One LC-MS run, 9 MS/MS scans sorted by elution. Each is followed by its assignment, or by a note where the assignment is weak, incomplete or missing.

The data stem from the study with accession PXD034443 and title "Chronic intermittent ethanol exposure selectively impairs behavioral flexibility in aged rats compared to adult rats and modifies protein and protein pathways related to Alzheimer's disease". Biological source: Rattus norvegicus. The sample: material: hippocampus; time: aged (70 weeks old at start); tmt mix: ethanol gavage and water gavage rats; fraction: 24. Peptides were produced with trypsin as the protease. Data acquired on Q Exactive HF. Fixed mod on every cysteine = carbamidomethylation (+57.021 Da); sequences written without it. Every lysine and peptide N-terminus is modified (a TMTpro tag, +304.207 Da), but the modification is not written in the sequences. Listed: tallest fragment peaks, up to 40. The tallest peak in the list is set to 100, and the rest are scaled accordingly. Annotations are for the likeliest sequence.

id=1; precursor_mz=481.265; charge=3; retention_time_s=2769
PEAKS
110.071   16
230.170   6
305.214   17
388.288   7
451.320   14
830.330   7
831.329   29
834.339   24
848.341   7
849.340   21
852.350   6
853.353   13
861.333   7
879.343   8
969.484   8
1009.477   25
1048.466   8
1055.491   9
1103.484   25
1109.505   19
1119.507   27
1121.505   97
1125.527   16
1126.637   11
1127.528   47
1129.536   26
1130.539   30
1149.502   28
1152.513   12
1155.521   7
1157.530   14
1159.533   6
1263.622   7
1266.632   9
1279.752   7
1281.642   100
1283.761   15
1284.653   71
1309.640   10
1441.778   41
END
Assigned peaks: nothing assigned
Hits: unknown

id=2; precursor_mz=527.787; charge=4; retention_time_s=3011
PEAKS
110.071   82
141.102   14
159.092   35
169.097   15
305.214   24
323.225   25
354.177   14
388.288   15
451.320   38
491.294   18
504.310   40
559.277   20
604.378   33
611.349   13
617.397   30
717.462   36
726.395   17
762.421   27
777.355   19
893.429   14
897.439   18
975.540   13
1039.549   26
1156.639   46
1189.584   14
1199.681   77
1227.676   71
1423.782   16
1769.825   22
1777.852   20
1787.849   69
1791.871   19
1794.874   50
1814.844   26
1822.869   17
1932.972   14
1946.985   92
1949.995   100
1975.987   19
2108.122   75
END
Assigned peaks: nothing assigned
Hits: not identified

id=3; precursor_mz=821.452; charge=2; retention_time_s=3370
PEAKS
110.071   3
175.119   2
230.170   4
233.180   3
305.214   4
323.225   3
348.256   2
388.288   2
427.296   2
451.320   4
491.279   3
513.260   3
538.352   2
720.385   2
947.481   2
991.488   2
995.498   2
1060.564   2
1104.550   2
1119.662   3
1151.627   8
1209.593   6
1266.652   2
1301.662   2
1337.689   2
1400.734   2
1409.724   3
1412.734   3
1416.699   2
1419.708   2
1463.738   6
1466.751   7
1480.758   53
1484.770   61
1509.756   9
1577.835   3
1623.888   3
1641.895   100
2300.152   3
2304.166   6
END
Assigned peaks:
451.320  y1
538.352  y2
1151.627  y7
1266.652  y8
491.279  b2
1104.550  b7
348.256  a1
1641.895  p
305.214  intact tag
Hits:
1. ADLYSVESK, carrying a sodium ion in place of a proton (+21.982 Da) at an undetermined site, possible

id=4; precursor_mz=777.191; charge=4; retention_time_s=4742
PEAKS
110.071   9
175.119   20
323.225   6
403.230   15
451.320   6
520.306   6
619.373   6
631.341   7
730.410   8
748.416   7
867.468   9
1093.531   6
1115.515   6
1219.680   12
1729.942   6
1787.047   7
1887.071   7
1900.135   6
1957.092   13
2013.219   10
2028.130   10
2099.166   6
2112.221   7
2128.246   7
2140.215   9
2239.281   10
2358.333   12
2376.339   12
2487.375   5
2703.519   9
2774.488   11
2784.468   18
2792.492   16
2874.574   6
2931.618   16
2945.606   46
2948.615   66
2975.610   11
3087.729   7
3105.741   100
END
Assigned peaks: nothing assigned
Hits: no reliable match

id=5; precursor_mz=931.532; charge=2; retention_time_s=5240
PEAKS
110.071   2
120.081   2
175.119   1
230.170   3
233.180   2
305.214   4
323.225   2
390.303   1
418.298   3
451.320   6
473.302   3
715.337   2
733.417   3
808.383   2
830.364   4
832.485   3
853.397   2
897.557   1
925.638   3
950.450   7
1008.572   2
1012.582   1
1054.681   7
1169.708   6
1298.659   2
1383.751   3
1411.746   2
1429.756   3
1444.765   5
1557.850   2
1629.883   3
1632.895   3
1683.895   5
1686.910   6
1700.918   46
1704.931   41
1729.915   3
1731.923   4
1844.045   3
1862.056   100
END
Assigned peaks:
451.320  y1
1054.681  y6
1169.708  y7
1444.765  y9
418.298  b1
808.383  b4
1298.659  b8
1411.746  b9
390.303  a1
1383.751  a9
1862.056  p
305.214  intact tag
Hits:
1. ICDDELILIK + a sodium ion in place of a proton (+21.982 Da) (site open), possible

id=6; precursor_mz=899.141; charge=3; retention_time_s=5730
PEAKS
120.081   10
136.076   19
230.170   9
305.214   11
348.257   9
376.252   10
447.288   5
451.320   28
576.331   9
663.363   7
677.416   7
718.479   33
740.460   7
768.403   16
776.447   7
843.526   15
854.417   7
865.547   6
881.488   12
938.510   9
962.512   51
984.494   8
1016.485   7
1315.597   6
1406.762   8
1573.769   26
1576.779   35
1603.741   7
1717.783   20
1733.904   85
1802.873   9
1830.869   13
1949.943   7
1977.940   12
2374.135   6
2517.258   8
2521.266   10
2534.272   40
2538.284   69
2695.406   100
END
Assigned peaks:
451.320  y1
718.479  y4
865.547  y5
1406.762  y9
768.403  y10(2+)
1733.904  y12
376.252  b1
447.288  b2
576.331  b3
663.363  b4
776.447  b5
962.512  b7
1603.741  b12
1717.783  b13
1830.869  b14
1977.940  b15
348.257  a1
1802.873  a14
1949.943  a15
2695.406  p
120.081  immonium F
136.076  immonium Y
305.214  intact tag
Hits:
1. AAESLADPTEYENLFPGLK, carrying a sodium ion in place of a proton (+21.982 Da) at an undetermined site, probable

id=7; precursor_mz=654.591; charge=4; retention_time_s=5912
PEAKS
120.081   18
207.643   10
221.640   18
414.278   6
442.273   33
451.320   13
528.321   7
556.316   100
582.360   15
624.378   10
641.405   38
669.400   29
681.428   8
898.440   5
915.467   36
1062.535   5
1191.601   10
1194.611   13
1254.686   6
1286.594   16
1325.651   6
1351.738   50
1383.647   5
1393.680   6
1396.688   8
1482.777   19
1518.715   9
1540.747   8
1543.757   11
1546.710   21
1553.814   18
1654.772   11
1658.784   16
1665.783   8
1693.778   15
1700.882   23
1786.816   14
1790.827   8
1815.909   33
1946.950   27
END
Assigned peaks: nothing assigned
Hits: not identified

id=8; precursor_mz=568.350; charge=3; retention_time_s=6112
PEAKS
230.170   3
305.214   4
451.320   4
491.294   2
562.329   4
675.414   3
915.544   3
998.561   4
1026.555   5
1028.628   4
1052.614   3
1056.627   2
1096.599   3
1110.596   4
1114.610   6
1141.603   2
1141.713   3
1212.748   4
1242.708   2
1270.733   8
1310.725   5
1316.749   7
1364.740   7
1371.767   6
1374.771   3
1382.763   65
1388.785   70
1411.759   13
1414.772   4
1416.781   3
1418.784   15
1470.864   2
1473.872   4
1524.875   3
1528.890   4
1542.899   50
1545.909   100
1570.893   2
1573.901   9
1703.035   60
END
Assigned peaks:
451.320  y1
915.544  y5
1028.628  y6
1141.713  y7
1212.748  y8
491.294  b1
562.329  b2
675.414  b3
1026.555  b6
998.561  a6
1703.035  p
305.214  intact tag
Hits:
1. WAIISELLK + a sodium ion in place of a proton (+21.982 Da) (site open), possible

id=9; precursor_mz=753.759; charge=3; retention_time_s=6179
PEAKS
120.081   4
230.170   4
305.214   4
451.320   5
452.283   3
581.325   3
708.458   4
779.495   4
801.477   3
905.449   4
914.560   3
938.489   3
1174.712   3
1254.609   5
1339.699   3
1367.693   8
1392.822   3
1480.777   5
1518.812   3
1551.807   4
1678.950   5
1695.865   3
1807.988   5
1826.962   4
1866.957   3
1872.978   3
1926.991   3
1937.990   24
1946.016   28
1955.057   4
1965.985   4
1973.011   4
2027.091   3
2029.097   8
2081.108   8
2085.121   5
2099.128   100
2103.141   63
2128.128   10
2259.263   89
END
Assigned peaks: nothing assigned
Hits: none found